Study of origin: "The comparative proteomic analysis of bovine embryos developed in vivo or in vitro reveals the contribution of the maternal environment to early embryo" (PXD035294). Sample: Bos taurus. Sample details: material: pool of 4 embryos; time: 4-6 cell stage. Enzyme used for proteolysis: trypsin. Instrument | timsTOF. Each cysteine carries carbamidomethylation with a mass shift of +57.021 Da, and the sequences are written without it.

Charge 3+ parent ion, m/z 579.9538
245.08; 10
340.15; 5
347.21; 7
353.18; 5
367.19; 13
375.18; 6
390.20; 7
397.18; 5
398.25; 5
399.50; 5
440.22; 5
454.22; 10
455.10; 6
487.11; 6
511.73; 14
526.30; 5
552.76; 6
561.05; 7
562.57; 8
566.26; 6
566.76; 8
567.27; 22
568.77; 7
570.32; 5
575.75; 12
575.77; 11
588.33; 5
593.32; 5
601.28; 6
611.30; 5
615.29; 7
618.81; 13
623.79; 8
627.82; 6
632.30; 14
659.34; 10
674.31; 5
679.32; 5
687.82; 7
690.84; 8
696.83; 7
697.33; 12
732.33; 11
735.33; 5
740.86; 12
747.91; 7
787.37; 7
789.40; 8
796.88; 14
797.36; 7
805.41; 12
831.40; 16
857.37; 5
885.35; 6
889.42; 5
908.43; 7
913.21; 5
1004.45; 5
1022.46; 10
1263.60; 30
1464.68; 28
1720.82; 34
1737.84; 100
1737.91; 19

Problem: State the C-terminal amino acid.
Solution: Lysine, written K.

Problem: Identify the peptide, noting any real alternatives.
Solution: EDLQRQHDQLEAQK
Confidence: very high, 99%

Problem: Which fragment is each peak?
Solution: 588.33: y5; 831.40: y7; 690.84: y11²⁺; 245.08: b2; 454.22: b7²⁺; 1022.46: b8; 511.73: b8²⁺; 575.77: b9²⁺; 1263.60: b10; 632.30: b10²⁺; 696.83: b11²⁺; 732.33: b12²⁺; 570.32: y5-H2O; 340.15: b3-H2O; 889.42: b7-H2O; 1004.45: b8-H2O; 566.76: b9-H2O²⁺; 623.79: b10-NH3²⁺; 687.82: b11-H2O²⁺; 787.37: b13-H2O²⁺; 1737.84: p; 398.25: internal LQR; 526.30: internal LQRQ; 697.33: b11²⁺ M+1

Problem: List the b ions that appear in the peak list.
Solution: b2, b7, b8, b9, b10, b11 and b12.

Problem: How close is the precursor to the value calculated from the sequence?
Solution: A theoretical m/z of 579.9553 puts the error at -2.6 ppm.

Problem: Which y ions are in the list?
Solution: y5, y7 and y11.

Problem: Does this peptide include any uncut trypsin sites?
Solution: 1, on the C-terminal side of R5.